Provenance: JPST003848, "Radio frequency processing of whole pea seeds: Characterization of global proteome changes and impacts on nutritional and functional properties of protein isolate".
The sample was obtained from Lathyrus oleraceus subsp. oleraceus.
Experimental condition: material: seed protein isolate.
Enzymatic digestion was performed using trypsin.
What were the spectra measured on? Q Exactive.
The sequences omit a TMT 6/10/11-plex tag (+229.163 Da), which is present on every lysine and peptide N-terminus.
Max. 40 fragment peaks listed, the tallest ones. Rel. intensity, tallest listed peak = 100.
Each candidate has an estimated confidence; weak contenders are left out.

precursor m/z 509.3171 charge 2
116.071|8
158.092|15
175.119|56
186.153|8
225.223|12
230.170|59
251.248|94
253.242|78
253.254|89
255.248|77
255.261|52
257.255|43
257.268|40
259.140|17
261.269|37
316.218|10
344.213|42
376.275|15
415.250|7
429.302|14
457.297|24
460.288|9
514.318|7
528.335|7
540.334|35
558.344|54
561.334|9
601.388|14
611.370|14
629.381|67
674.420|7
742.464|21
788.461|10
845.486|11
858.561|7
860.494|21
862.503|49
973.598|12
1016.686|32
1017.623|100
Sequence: NITALTR - almost certain
Mods: only the fixed ones | Precursor mass error: +1.5 ppm | Bond coverage: 6 of 6 | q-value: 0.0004 | Neutral mass: 1016.620 Da | Order taken from the database: none
Fragment annotation:
m/z 1017.623: p+
m/z 629.381: b4+
m/z 230.170: tag ion
m/z 175.119: y1+
m/z 558.344: b3+
m/z 344.213: b1+
m/z 540.334: b3-H2O+
m/z 457.297: b2+
m/z 742.464: b5+
m/z 259.140: y2-NH3+
m/z 158.092: y1-NH3+
m/z 611.370: b4-H2O+
m/z 601.388: a4+
m/z 429.302: a2+
m/z 316.218: a1+
m/z 561.334: y5+
m/z 460.288: y4+
m/z 674.420: y6+